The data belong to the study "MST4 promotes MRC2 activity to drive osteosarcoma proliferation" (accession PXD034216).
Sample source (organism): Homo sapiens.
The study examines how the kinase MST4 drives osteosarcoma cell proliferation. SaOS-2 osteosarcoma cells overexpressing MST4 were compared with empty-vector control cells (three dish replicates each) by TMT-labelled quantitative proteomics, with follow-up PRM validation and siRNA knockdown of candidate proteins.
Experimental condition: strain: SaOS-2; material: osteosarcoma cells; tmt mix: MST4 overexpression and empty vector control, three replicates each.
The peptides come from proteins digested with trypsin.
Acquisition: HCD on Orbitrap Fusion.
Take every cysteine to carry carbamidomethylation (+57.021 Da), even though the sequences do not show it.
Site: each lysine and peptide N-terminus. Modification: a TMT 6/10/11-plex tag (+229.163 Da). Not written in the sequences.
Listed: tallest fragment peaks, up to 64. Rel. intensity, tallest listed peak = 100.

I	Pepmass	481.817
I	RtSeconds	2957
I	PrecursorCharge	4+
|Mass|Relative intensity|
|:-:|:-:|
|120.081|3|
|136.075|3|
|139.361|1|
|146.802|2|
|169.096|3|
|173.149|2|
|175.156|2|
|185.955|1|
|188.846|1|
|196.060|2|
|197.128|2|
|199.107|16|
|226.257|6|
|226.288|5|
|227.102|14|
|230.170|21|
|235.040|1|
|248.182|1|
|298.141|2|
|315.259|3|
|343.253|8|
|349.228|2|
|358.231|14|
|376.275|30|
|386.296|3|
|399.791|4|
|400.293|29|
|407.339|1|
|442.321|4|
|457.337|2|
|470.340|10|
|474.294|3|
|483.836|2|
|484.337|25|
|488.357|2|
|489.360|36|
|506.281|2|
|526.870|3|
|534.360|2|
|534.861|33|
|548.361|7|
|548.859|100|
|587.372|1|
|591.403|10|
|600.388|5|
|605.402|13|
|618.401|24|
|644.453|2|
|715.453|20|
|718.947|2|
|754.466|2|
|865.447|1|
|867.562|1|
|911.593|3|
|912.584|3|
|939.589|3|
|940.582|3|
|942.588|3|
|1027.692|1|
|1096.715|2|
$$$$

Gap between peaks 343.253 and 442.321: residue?
The match is valine (V): gap 99.068, residue mass 99.068.

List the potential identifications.
- IVKPAEIPELK, high

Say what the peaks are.
y1 +K = 376.275; y2 +L = 489.360; y3 +E = 618.401; y4 +P = 715.453; y4^2+ = 358.231; b1 +I = 343.253; b2 +V = 442.321; b3^2+ +K = 400.293; b5^2+ +PA = 484.337; b6 +E = 1096.715; b6^2+ = 548.859; b7^2+ +I = 605.402; y3-18 = 600.388; y4-18^2+ = 349.228; a1 = 315.259; int PA = 169.096; int PE-28 = 199.107; int PE = 227.102; int PAE = 298.141; whole tag = 230.170

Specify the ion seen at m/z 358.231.
m/z 358.231: y4^2+, the last 4 residues (PELK), charge 2+.

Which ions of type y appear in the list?
y1, y2, y3 and y4.

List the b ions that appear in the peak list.
b1, b2, b3, b5, b6 and b7.